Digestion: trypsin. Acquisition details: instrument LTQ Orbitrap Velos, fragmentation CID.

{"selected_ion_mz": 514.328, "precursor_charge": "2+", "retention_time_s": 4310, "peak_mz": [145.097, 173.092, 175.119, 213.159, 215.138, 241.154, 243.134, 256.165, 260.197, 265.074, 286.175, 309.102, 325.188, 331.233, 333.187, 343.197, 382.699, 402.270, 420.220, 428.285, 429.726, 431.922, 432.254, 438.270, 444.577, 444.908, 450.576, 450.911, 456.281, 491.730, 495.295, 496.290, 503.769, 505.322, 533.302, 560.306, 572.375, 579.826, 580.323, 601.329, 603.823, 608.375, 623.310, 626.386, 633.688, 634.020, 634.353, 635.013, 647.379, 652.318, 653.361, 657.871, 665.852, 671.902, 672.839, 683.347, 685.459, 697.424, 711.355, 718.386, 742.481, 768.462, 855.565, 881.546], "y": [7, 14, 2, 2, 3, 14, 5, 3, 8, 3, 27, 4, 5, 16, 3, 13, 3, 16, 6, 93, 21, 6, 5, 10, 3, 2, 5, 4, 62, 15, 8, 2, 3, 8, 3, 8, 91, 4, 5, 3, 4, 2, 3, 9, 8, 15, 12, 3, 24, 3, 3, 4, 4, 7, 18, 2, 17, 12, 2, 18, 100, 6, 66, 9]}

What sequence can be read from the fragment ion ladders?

For precursor m/z 514.328 and charge 2+: neutral mass 1026.641 Da.

y series, read from the C-terminus, starting from water plus a proton (19.018):
y2 260.197: +241.179 = perhaps K + L/I (order unknown)
y3 331.233: +71.036 = A
y4 402.270: +71.037 = A
y6 572.375: +170.105 = perhaps A + V, or G + L/I (order unknown)
y7 685.459: +113.084 = L/I
y8 742.481: +57.022 = G
y9 855.565: +113.084 = L/I
Intact peptide (MH+) less the final y ion: 172.08 = perhaps A + T (order unknown)

We read the b series from the N-terminus, starting from a proton (1.007):
b2 173.092: +172.085 = perhaps A + T (order unknown)
b3 286.175: +113.083 = L/I
b4 343.197: +57.022 = G
b5 456.281: +113.084 = L/I
b7 626.386: +170.105 = perhaps A + V, or G + L/I (order unknown)
b8 697.424: +71.038 = A
b9 768.462: +71.038 = A
b10 881.546: +113.084 = L/I
Remaining mass between the last b ion and MH+ - H2O: 128.09 = K

These singly charged ions give only part of the sequence: <gap 172.085>LGL<gap 170.105>AALK. Read L as L or I.

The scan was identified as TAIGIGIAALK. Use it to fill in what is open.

172.085 Da is TA, whose residues add up to 172.085.
170.105 Da is GI, whose residues add up to 170.106.
The peptide's calculated mass is 1026.644 Da.

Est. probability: 99%
Peak annotations: 260.197: y2, 331.233: y3, 402.270: y4, 572.375: y6, 685.459: y7, 742.481: y8, 855.565: y9, 428.285: y9²⁺, 173.092: b2, 286.175: b3, 343.197: b4, 456.281: b5, 626.386: b7, 697.424: b8, 768.462: b9, 881.546: b10, 325.188: b4-H2O, 438.270: b5-H2O, 495.295: b6-H2O, 608.375: b7-H2O, 145.097: a2, 505.322: parent-H2O²⁺, 256.165: internal IAA